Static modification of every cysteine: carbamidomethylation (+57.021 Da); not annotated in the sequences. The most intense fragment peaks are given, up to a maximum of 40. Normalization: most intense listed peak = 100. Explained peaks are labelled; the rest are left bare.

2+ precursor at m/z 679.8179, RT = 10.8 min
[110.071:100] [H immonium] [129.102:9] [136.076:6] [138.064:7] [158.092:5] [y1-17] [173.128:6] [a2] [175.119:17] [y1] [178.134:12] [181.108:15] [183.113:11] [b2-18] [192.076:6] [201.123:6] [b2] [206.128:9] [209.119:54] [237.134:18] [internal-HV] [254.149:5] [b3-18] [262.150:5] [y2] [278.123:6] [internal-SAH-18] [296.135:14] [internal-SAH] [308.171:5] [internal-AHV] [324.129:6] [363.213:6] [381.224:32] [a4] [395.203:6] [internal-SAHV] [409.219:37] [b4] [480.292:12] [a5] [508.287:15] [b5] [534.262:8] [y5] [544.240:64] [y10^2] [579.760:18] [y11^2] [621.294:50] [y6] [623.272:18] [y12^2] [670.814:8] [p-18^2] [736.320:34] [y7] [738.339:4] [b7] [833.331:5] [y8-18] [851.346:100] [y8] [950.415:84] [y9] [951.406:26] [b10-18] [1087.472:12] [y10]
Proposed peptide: LSAHVDDSGSQSR 99%
PTMs: none | Chemical formula: C53H87N19O23 | Calculated monoisotopic mass: 1357.6222 Da | Share of listed intensity explained: 85% | Cleavages seen: 10 of 12 | Protein: Focadhesin (FOCAD, Q5VW36) | Residues: 1169-1181 | Order not fixed by the main ion series: G9-Q11

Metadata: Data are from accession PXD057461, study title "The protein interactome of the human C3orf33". The sample was obtained from Homo sapiens. The study maps the protein interaction partners of the poorly characterised human protein C3orf33. U2OS cells stably expressing C3orf33 with an N-terminal or C-terminal 3xFlag tag were used for anti-Flag affinity purification followed by mass spectrometry. Sample conditions: strain: U2OS; material: cells; genotype: stable expression of 3xFlag-tagged C3orf33; treatment: anti-Flag affinity purification; medium: DMEM high glucose with 10% FBS; extract: anti-Flag bead eluate (3xFlag peptide competition). The proteins underwent trypsin digestion. Instrument = Q Exactive.